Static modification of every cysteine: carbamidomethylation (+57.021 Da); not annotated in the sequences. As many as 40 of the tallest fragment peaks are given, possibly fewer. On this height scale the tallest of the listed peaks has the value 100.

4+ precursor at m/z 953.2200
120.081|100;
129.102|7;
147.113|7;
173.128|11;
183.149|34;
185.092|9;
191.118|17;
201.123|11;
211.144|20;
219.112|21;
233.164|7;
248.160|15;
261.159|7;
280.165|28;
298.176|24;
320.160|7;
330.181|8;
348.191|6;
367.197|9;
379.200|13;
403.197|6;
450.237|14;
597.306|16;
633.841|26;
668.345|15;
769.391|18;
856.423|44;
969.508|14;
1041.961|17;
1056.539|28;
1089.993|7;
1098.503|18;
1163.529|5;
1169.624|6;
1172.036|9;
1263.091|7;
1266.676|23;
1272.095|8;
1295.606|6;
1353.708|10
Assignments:
147.113	y1
248.160	y2
379.200	y3
450.237	y4
597.306	y5
668.345	y6
769.391	y7
856.423	y8
969.508	y9
1056.539	y10
1169.624	y11
1266.676	y12
633.841	y12++
1353.708	y13
219.112	b2
320.160	b3
1295.606	b11
1041.961	b18++
1098.503	b19++
1172.036	b20++
1272.095	b22++
129.102	y1-H2O
403.197	b4-H2O
1089.993	b19-NH3++
1163.529	b20-NH3++
1263.091	b22-H2O++
191.118	a2
173.128	LS-CO internal
183.149	PL-CO internal
185.092	SP internal
201.123	LS internal
211.144	PL internal
233.164	IF-CO internal
261.159	IF internal
280.165	LSP-H2O internal
298.176	LSP internal
330.181	FLS-H2O internal
348.191	FLS internal
120.081	immonium F
Call: FATTFYQHLADSKNDNDNIFLSPLSISTAFAMTK at M+1
Confidence: 0.90
Could also be: nothing close
Formula: C172H258N42O54S
Matched intensity: 99%
Bonds covered: 19 of 33
Organism: Homo sapiens

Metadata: Material from Homo sapiens was analysed. Sample conditions: material: blood plasma; clinical group: obesity; extract: undepleted plasma digest. The digesting enzyme was trypsin. Fragmented by HCD.